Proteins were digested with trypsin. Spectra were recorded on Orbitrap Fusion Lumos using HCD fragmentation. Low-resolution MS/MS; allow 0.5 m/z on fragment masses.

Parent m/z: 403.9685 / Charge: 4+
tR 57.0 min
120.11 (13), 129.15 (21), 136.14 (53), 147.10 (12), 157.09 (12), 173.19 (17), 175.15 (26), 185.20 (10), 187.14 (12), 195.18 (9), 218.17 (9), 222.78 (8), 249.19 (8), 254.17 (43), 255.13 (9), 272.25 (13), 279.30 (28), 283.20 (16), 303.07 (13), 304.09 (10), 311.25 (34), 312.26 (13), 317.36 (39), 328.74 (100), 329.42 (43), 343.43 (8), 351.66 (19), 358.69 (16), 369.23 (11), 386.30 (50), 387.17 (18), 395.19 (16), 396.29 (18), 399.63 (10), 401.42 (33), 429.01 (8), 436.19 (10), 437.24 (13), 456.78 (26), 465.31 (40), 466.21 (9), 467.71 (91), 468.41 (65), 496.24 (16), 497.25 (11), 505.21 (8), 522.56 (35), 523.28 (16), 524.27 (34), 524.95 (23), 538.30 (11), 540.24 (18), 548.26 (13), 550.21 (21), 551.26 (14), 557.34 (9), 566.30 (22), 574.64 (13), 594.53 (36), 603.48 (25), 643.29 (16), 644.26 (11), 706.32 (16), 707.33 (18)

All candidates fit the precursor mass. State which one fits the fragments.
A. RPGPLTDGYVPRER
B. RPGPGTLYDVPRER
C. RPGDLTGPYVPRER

B, i.e. RPGPGTLYDVPRER. Totals of matched b and y ions: 11 for A, 17 for B and 11 for C.

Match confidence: 0.99
Assignments: 175.15 (y1); 557.34 (y4); 328.74 (y5 2+); 386.30 (y6 2+); 467.71 (y7 2+); 524.27 (y8 2+); 603.48 (y10 2+); 254.17 (b2); 311.25 (b3); 465.31 (b5); 566.30 (b6); 157.09 (y1-H2O); 129.15 (a1); 283.20 (a3); 136.14 (immonium Y); 466.21 (b5 13C)